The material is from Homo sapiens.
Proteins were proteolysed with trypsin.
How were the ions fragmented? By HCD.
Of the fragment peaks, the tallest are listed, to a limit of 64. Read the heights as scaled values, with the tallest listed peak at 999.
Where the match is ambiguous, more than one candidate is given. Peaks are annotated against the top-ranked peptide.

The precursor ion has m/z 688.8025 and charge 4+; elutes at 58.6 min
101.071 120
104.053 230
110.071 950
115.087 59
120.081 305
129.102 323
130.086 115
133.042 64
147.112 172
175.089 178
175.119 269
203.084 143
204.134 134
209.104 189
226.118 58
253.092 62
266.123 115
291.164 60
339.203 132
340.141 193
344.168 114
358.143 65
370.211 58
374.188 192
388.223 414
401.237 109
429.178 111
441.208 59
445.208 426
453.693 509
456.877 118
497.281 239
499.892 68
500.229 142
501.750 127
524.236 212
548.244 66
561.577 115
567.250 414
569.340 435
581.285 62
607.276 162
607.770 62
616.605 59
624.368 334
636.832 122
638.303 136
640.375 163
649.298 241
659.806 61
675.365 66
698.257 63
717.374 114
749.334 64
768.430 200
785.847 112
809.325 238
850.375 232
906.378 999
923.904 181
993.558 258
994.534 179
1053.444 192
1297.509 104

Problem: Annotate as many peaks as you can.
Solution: 147.112 (y_1), 204.134 (y_2), 291.164 (y_3), 388.223 (y_4), 548.244 (y_5), 649.298 (y_6), 809.325 (y_7), 906.378 (y_8), 453.693 (y_8++), 1053.444 (y_9), 1297.509 (y_11), 203.084 (b_2), 340.141 (b_3), 581.285 (b_5), 638.303 (b_6), 445.208 (b_8++), 501.750 (b_9++), 659.806 (b_12++), 785.847 (b_14++), 524.236 (b_14+++), 850.375 (b_15++), 567.250 (b_15+++), 923.904 (b_16++), 129.102 (y_1-H2O), 130.086 (y_1-NH3), 370.211 (y_4-H2O), 175.089 (a_2), 209.104 (internal AH), 253.092 (internal HD), 266.123 (internal HQ), 101.071 (imm. Q), 104.053 (imm. M), 110.071 (imm. H), 120.081 (imm. F), 133.042 (imm. C(cam))

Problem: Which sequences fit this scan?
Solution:
  MAHQLGHNLGMQHDEFPC[+57.0215]TC[+57.0215]PSGK	99%

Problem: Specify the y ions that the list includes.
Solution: y1, y2, y3, y4, y5, y6, y7, y8, y9 and y11.

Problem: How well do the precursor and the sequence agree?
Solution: Theory gives m/z 688.8016; the error is then +1.3 ppm.

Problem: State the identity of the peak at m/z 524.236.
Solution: m/z 524.236 is identified as b_14+++, representing the first 14 residues (MAHQLGHNLGMQHD), charge 3+.